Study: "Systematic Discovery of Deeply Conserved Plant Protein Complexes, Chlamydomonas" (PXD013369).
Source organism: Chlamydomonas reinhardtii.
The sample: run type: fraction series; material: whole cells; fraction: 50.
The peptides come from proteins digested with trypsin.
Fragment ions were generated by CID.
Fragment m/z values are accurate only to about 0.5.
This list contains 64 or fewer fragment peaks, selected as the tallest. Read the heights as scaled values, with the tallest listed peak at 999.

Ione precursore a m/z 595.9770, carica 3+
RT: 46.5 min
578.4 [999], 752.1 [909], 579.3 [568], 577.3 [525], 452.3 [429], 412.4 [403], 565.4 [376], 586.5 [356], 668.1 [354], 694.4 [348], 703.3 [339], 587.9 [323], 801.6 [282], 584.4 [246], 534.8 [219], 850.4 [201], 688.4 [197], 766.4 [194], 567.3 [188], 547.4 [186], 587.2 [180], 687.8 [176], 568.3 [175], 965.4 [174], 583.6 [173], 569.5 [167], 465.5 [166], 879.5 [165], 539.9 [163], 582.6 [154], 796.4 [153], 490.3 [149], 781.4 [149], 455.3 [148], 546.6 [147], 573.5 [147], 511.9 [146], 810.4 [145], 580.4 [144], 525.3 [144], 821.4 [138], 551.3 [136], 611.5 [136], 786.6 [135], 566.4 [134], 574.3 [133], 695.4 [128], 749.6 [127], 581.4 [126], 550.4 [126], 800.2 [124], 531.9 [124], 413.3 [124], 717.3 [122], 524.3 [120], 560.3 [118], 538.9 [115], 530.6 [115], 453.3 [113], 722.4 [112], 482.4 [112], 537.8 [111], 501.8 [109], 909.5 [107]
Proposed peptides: {"KIAVPEGFSYELYNR": "firm"}
Modified residues: none
Chemical formula: C83H124N20O24
Share of listed intensity explained: 21%
Backbone bonds with an ion: 7 of 14
Organism: Chlamydomonas reinhardtii
Fragment assignments: b4 = 412.4 | b4 iso1 = 413.3 | y3 = 452.3 | y3 iso1 = 453.3 | b9++ = 465.5 | y8++ = 546.6 | y4 = 565.4 | y4 iso1 = 566.4 | b11++ = 611.5 | b12++ = 668.1 | y5 = 694.4 | b13++ = 749.6